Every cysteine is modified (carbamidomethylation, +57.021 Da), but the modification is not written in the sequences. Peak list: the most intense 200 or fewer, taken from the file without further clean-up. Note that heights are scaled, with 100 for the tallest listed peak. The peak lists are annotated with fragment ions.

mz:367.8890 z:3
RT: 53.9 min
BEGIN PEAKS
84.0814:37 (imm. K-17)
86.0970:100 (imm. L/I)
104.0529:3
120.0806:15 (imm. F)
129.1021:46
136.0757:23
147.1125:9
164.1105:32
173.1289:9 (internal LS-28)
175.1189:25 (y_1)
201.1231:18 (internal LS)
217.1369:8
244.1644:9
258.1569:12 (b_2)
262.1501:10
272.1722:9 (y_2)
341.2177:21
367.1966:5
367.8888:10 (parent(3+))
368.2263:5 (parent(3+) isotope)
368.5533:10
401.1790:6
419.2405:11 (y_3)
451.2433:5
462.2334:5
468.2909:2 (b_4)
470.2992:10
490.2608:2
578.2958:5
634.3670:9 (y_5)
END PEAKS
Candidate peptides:
- RTPLSKFPR: very strong
Modifications: none
Chemical formula: C50H84N16O12
Theoretical neutral mass: 1100.6455 Da
Mass error: -0.3 ppm
Share of listed intensity explained: 56%
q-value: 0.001

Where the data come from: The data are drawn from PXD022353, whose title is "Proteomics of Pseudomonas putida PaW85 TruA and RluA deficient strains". Sample origin: Pseudomonas putida KT2440. Recorded for this sample: strain: PaW85 (KT2440 isogenic); material: whole cells; genotype: truA deletion; medium: M9 glucose + casamino acids; time: mid-log phase. Enzymatic digestion was performed using trypsin. Which instrument? LTQ Orbitrap XL.